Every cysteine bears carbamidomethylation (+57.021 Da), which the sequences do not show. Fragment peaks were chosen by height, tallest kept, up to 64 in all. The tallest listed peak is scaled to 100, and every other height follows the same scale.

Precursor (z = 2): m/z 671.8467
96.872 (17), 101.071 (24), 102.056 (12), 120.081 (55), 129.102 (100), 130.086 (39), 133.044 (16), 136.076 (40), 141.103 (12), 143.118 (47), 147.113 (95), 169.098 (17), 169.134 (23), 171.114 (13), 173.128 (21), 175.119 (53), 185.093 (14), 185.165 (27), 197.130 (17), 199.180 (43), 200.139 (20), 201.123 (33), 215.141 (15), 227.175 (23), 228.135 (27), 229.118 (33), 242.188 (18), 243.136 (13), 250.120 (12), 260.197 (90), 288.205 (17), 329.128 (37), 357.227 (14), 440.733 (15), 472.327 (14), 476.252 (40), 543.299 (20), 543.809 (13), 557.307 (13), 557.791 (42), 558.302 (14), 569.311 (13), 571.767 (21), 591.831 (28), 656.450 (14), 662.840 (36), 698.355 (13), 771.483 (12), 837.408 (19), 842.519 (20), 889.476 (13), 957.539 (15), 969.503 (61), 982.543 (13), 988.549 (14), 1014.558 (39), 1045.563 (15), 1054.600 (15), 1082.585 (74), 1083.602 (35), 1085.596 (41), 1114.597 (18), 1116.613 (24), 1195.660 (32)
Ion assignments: a1 133.044, y1 175.119, y2 288.205, b3 329.128, y4 472.327, y11++ 543.299, y12++ 591.831, y6 656.450, prec-H2O++ 662.840, y7 771.483, y8 842.519, y9 957.539, y10 1014.558, y11 1085.596
Ranking:
* CPAGDADAIALLR [99%]
Modified residues: only the fixed ones
Chemical formula: C56H95N17O19S
Monoisotopic mass: 1341.6711 Da
Mass error: +5.8 ppm
Bonds covered: 10 of 12
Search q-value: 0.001

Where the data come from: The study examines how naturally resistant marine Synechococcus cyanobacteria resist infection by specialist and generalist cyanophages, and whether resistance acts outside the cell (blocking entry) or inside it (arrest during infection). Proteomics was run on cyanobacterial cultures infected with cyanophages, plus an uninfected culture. Conditions of this sample: organism: Synechococcus; treatment: cyanophage infection. The proteins were cleaved with trypsin. Spectra were recorded on Q Exactive using HCD fragmentation.